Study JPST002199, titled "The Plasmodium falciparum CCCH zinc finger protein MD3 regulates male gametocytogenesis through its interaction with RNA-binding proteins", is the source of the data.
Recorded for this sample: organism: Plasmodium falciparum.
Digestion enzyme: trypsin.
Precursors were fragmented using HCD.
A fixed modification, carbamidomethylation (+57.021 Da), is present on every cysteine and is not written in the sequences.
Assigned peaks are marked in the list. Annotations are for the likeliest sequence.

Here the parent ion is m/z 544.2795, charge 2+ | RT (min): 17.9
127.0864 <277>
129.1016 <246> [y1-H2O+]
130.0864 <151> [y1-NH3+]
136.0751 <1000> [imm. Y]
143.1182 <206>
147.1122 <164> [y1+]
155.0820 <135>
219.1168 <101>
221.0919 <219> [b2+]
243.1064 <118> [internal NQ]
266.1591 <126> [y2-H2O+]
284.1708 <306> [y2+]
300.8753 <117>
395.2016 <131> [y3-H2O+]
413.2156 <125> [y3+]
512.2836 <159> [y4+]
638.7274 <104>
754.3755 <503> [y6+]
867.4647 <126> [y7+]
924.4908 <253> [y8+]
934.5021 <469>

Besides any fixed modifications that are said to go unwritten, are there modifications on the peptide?
No, none to report.

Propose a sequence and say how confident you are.
  YGINQVEHK, 0.99

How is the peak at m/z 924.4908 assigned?
What appears at m/z 924.4908 is y8+, namely the last 8 residues (GINQVEHK), charge 1+.

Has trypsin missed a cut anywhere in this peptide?
It has none.

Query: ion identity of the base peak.
The peak at m/z 136.0751 belongs to imm. Y, i.e. the immonium ion of tyrosine.

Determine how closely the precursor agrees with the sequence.
By calculation the m/z is 544.2802, which means an error of -1.2 ppm.